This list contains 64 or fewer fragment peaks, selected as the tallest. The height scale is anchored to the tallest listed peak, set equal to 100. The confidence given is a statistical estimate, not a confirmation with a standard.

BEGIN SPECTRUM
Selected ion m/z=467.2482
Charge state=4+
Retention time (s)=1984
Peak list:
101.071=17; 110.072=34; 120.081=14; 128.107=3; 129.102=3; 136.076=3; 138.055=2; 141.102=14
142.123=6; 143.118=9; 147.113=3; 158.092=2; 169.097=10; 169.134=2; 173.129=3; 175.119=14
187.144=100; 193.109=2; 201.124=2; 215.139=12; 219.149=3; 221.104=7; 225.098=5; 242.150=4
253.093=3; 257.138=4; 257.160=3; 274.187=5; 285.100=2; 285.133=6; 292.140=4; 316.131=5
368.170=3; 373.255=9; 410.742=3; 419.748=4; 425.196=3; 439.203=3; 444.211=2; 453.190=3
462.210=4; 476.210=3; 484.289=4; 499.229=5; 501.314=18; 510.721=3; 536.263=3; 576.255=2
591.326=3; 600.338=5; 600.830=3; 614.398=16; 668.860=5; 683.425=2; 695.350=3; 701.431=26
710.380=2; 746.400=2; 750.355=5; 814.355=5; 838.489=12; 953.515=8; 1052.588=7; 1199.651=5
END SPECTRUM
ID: TLPAM(ox)HFVDHSLQVVR
Chance of being right: 0.99
Other contenders: n/a
PTMs: oxidation on M5
Chemical formula: C83H132N24O23S
Calculated monoisotopic mass: 1864.9618 Da
Precursor mass error: +1.0 ppm
Matched intensity: 80%
Backbone bonds with an ion: 12 of 15
Order not fixed by the main ion series: T1-L2, P3-M5
Fragment ions: {"101.071": "immonium Q", "110.072": "immonium H", "120.081": "immonium F", "141.102": "internal PA-CO", "158.092": "y1-NH3+", "169.097": "internal PA", "173.129": "internal SL-CO", "175.119": "y1+", "187.144": "a2+", "201.124": "internal SL", "215.139": "b2+", "225.098": "internal HS", "242.150": "internal LQ", "253.093": "internal DH", "257.138": "internal HF-CO", "257.160": "y2-NH3+", "274.187": "y2+", "285.100": "internal M(ox)H", "285.133": "internal HF", "316.131": "internal PAM(ox)", "373.255": "y3+", "410.742": "y7-H2O++", "419.748": "y7++", "453.190": "internal PAM(ox)H", "484.289": "y4-NH3+", "499.229": "internal HFVD", "501.314": "y4+", "591.326": "y10-H2O++", "614.398": "y5+", "668.860": "y11++", "683.425": "y6-H2O+", "701.431": "y6+", "838.489": "y7+", "953.515": "y8+", "1052.588": "y9+", "1199.651": "y10+"}

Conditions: This sample is of Homo sapiens origin. Experimental condition: material: ejaculated spermatozoa. The protease used was trypsin. Spectra were acquired by HCD fragmentation.